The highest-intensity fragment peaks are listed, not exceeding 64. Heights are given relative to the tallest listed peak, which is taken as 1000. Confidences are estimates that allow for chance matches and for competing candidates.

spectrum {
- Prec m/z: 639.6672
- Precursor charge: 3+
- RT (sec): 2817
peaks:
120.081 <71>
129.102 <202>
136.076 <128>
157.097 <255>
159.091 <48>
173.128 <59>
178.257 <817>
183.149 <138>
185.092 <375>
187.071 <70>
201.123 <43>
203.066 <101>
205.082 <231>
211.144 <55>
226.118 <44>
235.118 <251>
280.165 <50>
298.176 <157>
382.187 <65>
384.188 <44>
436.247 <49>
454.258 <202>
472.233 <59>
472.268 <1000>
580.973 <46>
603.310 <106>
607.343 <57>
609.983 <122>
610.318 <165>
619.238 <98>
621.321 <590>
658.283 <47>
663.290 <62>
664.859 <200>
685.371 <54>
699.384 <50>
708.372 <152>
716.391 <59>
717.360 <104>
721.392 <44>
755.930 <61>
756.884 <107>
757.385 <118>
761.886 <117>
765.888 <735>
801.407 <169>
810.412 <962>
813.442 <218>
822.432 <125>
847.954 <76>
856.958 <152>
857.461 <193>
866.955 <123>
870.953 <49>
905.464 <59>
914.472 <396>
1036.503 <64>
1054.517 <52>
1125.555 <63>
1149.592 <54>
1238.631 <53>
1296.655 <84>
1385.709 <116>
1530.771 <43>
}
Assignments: 810.41 [y14(2+)] | 914.47 [b16(2+)] | 185.09 [b2] | 157.10 [a2] | 205.08 [y2] | 813.44 [b14(2+)] | 857.46 [b15(2+) M+1] | 801.41 [y14-18(2+)] | 298.18 [b3] | 856.96 [b15(2+)] | 136.08 [immonium Y] | 866.96 [y15(2+)] | 761.89 [y13(2+)] | 1385.71 [y12] | 847.95 [b15-18(2+)] | 120.08 [immonium F] | 187.07 [y2-18] | 382.19 [internal-PHF] | 1036.50 [y9-18] | 1125.56 [y10] | 755.93 [b13(2+)] | 905.46 [b16-18(2+)] | 1238.63 [y11] | 1054.52 [y9] | 280.17 [b3-18]
Peptide call: SPIPHFIAKRVTYDSDA
Probability correct: 99%
Modifications: none; Molecular formula: C87H133N23O26; Mass error: +0.3 ppm; Share of listed intensity explained: 40%; Bond coverage: 11 of 16; Protein: Leptin receptor gene-related protein (LEPROT, O15243); Organism: Homo sapiens

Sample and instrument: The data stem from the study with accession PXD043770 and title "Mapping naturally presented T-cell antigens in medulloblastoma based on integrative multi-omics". Taxonomy: Homo sapiens. The analysis was done without digesting the sample with a protease. How were the spectra acquired? On Orbitrap Fusion Lumos, using HCD.